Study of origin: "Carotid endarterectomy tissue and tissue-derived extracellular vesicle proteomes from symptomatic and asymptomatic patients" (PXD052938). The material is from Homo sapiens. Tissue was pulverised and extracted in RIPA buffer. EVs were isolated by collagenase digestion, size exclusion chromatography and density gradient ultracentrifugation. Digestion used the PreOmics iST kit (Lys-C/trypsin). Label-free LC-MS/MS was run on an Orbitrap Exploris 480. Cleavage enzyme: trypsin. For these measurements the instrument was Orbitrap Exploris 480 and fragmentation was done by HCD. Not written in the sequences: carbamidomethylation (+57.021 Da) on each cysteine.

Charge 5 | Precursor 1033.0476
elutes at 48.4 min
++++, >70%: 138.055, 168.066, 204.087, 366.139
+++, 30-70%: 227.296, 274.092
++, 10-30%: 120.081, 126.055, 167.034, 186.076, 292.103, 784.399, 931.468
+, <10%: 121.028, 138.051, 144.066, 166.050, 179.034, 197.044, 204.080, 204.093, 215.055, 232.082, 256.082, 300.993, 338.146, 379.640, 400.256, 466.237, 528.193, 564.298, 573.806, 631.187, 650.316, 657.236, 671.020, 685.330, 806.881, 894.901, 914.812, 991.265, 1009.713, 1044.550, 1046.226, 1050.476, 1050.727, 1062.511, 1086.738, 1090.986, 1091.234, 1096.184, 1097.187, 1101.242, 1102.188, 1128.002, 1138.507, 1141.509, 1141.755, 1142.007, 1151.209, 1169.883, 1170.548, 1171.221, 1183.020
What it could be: unidentified